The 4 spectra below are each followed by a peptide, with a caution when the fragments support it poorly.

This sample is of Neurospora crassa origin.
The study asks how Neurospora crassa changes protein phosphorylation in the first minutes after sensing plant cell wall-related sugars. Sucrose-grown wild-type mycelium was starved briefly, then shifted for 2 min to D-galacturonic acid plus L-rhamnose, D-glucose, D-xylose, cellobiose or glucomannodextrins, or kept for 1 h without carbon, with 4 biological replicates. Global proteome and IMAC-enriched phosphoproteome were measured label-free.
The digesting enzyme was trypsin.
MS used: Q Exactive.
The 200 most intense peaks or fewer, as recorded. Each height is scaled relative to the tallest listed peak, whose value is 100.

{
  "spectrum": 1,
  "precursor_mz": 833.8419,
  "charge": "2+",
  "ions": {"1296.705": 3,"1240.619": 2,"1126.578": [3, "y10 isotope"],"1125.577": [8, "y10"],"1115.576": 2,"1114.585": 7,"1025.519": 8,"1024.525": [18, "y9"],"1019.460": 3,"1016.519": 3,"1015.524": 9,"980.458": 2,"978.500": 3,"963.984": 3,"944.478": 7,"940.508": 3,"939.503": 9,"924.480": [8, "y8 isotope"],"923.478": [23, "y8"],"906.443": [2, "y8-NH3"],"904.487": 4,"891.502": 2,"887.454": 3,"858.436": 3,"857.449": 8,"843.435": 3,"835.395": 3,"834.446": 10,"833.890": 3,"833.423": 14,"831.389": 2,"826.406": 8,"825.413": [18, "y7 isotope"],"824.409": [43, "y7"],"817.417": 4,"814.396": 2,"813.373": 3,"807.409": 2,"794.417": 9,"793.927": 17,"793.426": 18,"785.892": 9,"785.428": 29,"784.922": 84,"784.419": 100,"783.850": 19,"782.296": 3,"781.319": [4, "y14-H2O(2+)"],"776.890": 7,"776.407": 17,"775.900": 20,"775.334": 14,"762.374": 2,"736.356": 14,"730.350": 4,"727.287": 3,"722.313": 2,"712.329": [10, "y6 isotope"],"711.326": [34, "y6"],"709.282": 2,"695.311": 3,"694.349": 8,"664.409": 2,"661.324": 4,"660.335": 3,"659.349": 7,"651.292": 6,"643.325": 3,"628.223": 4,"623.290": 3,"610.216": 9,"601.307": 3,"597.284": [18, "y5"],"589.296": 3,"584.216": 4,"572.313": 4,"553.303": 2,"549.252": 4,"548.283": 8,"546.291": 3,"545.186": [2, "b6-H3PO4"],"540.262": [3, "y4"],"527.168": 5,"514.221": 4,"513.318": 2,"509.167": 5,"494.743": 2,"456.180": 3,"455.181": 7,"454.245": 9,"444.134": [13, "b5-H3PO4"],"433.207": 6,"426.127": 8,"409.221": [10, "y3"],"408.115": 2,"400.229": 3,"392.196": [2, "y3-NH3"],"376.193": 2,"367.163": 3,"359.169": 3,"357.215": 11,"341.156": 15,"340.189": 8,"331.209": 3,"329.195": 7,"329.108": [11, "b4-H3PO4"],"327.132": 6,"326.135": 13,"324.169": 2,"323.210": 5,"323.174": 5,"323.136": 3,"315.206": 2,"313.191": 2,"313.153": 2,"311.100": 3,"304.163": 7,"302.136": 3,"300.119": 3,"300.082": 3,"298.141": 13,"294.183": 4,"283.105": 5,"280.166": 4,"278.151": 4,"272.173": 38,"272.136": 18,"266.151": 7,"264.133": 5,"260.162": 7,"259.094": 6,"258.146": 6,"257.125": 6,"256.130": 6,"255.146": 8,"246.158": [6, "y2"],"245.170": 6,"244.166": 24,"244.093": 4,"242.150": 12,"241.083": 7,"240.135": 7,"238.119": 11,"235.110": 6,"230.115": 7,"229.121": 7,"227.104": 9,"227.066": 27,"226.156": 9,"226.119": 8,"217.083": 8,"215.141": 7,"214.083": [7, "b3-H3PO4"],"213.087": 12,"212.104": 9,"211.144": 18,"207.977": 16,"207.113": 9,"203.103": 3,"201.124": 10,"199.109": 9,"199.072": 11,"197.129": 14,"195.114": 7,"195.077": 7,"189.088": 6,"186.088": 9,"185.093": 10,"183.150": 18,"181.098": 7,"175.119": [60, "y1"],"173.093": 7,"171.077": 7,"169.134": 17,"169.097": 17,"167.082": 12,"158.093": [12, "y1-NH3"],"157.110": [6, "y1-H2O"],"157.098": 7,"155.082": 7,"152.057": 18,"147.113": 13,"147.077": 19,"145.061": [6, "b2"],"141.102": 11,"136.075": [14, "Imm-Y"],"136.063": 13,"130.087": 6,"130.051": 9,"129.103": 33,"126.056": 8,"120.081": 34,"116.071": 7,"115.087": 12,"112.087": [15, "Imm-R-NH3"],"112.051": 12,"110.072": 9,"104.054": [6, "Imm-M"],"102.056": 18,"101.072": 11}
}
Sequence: SGS[+79.9663]DDTTVINGMYAR - moderate; else S[+79.9663]GSDDTTVINGMYAR - very weak
Organism: Neurospora crassa

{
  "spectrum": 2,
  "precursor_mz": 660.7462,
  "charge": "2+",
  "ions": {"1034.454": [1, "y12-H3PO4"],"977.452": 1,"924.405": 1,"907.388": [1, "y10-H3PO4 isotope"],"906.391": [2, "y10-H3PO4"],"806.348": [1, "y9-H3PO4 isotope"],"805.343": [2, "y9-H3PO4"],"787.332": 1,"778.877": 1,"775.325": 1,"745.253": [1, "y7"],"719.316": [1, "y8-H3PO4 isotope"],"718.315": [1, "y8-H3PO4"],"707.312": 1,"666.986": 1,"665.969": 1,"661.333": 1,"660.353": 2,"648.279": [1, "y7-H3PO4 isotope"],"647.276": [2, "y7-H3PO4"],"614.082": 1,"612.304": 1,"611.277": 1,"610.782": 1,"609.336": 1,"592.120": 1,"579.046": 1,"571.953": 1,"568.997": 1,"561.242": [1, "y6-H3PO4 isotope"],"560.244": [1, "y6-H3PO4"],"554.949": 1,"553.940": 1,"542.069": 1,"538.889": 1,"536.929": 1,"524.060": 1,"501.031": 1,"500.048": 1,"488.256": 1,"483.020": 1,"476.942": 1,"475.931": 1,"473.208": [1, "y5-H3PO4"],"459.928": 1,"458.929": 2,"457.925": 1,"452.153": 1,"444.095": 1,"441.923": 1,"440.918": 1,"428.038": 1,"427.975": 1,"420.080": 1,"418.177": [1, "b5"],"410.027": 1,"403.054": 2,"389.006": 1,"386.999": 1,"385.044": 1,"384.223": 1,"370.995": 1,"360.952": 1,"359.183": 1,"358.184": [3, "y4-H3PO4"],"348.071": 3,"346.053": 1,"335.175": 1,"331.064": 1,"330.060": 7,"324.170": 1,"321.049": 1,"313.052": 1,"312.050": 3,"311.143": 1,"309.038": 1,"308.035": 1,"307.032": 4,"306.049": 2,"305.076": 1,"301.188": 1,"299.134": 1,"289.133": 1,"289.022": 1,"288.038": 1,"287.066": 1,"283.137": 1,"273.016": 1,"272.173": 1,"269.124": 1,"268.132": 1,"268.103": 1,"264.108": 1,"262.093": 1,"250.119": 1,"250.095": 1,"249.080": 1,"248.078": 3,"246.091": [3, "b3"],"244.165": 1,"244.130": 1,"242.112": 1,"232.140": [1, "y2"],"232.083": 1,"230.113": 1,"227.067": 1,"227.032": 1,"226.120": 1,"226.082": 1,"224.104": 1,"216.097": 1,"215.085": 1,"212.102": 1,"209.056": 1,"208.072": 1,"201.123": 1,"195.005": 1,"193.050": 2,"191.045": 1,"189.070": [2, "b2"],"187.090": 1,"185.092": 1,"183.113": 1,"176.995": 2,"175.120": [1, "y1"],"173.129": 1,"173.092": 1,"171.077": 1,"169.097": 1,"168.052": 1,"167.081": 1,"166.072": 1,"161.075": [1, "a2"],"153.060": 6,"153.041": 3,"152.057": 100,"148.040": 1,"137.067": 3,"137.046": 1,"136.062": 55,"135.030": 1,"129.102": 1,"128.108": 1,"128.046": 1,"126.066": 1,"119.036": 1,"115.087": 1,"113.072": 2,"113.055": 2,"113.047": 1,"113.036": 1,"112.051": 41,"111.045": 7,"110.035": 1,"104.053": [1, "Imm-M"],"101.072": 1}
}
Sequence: GMGATSASSDGS[+79.9663]GR - weak; else GMGATSAS[+79.9663]SDGSGR - very weak; else GMGATSASS[+79.9663]DGSGR - very weak; else GMGATS[+79.9663]ASSDGSGR - very weak
Organism: Neurospora crassa

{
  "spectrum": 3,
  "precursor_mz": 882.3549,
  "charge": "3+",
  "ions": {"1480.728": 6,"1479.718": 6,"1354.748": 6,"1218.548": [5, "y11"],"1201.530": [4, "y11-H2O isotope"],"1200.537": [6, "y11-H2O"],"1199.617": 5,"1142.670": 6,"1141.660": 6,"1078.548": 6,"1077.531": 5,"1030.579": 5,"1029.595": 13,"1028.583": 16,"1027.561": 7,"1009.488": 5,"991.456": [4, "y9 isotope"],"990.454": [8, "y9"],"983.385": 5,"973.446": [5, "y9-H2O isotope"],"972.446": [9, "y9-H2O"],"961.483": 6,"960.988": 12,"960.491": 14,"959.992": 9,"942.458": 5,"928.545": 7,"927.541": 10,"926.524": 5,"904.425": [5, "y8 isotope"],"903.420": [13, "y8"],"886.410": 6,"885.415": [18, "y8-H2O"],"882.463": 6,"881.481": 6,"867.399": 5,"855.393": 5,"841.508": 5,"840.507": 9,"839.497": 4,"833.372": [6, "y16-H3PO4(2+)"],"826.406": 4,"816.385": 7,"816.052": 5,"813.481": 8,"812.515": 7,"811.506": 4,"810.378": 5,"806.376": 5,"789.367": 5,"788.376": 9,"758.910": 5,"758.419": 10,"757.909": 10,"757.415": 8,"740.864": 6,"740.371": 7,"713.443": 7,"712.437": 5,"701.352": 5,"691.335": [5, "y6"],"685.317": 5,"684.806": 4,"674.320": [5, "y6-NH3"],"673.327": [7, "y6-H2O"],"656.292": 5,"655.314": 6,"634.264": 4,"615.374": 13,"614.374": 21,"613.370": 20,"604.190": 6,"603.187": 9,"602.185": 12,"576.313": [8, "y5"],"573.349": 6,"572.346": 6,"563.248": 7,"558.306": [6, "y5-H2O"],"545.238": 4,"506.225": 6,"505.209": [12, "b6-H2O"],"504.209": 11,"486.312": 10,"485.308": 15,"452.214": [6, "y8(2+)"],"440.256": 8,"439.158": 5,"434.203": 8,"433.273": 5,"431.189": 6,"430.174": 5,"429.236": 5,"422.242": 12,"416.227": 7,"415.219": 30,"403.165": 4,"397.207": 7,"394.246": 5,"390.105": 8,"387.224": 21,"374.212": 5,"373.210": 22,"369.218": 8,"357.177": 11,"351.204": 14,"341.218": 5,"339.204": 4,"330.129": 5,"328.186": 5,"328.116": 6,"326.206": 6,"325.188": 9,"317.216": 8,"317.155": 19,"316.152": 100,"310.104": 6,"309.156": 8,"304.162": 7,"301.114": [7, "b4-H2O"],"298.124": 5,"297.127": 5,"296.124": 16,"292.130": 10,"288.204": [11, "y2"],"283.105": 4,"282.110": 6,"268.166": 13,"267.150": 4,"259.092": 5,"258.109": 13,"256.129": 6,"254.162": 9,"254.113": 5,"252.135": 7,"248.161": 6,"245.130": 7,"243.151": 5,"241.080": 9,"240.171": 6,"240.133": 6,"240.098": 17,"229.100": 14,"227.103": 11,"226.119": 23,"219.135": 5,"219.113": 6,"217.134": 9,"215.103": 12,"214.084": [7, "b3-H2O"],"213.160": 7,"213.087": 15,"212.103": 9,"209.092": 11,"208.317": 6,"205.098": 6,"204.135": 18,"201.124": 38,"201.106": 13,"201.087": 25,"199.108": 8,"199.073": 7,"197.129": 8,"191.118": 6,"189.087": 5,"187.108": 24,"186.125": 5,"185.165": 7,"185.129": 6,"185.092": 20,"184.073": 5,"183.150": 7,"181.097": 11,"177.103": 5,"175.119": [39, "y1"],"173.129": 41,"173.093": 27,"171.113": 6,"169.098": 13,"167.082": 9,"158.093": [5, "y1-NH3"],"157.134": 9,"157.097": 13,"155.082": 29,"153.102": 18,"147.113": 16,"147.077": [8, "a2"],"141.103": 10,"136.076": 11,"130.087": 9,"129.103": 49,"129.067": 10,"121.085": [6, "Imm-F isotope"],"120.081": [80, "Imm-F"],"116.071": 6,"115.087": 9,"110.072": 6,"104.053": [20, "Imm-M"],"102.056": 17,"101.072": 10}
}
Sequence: SSGSFGFDPSSGFS[+79.9663]PMSPDDNSSIR - very weak; else SSGSFGFDPSSGFSPMS[+79.9663]PDDNSSIR - very weak

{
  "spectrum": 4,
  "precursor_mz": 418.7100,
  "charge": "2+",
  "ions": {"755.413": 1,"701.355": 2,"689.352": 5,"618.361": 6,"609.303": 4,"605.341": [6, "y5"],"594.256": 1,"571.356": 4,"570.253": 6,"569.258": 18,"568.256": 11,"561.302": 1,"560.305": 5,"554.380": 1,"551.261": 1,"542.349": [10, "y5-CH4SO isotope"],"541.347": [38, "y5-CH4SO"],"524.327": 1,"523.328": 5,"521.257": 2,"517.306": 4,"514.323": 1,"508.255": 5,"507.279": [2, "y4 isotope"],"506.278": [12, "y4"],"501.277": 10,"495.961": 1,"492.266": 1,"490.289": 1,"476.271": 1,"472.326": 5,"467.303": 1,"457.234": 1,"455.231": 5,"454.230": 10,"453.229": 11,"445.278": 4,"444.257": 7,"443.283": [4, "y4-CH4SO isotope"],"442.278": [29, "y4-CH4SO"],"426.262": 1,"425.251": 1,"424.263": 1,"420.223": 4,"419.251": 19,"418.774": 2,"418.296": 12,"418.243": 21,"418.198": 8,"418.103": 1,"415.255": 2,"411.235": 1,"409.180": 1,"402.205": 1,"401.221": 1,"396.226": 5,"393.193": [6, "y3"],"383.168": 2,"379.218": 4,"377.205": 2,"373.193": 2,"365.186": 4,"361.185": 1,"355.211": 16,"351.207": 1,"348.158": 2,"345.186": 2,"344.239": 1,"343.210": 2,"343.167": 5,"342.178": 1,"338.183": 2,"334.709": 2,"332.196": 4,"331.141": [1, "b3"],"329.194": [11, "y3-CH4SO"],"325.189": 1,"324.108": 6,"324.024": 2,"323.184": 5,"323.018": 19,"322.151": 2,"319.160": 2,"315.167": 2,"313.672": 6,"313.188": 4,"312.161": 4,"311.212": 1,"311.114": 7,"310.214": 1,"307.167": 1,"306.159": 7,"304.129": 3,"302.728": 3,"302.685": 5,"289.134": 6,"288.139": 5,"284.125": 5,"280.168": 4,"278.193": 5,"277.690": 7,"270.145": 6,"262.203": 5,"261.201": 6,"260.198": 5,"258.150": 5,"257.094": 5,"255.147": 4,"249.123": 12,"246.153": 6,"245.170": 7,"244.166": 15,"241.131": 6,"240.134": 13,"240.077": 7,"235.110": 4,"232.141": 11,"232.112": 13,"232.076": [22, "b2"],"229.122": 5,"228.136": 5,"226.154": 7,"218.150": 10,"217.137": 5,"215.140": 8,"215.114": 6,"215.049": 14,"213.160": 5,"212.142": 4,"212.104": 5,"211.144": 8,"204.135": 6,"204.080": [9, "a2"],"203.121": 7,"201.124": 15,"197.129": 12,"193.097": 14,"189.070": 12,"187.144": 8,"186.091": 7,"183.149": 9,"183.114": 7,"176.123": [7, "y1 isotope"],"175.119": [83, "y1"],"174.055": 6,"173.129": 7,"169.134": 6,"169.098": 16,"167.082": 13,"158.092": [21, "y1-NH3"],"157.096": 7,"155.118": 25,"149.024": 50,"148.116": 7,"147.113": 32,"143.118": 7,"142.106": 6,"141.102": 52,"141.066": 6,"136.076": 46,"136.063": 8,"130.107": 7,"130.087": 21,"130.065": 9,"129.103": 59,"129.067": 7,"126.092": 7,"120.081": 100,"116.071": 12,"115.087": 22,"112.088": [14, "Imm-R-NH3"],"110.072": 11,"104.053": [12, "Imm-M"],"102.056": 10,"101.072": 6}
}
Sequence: AC[+57.0215]VLAM[+15.9949]R - strong
Chemical formula: C33H61N11O10S2; Explained intensity: 19%; Organism: Neurospora crassa; Stretches of unproven order: A1-C2, A5-M6